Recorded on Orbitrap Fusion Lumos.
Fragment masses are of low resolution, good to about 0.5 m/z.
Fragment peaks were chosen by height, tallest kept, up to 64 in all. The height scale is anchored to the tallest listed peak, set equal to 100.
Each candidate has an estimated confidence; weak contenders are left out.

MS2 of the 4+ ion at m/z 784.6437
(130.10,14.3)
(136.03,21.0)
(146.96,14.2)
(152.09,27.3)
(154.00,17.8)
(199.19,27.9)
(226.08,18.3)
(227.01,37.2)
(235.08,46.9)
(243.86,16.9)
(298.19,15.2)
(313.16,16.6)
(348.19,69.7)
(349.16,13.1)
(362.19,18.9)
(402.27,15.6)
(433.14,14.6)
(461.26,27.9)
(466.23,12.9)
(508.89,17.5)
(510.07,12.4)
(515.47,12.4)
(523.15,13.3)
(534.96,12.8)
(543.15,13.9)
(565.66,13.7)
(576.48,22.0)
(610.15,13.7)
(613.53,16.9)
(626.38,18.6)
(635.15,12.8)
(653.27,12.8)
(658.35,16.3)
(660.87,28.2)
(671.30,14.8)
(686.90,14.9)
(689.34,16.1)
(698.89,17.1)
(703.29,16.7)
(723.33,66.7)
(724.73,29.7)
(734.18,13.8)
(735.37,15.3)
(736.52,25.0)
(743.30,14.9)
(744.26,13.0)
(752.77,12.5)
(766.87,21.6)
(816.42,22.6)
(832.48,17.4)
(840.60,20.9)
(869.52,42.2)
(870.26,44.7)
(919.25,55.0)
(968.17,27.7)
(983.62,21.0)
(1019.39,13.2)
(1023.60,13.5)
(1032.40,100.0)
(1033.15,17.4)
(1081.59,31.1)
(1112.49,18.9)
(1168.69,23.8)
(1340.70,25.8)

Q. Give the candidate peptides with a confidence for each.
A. SM[Oxidation]IILQDSAPEVGDVPRPAPAAT[Phospho]PPERPK 99%

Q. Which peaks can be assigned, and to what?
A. 146.96 y1; 626.38 y5; 723.33 y6; 362.19 y6(2+); 832.48 y15(2+); 235.08 b2; 348.19 b3; 461.26 b4; 130.10 y1-17; 226.08 y2-18; 869.52 y17-98(2+); 983.62 y19-98(2+); 1168.69 y23-98(2+); 1340.70 b13-17; 968.17 y18(2+) or y27(3+); 1032.40 y19(2+) or y20-98(2+)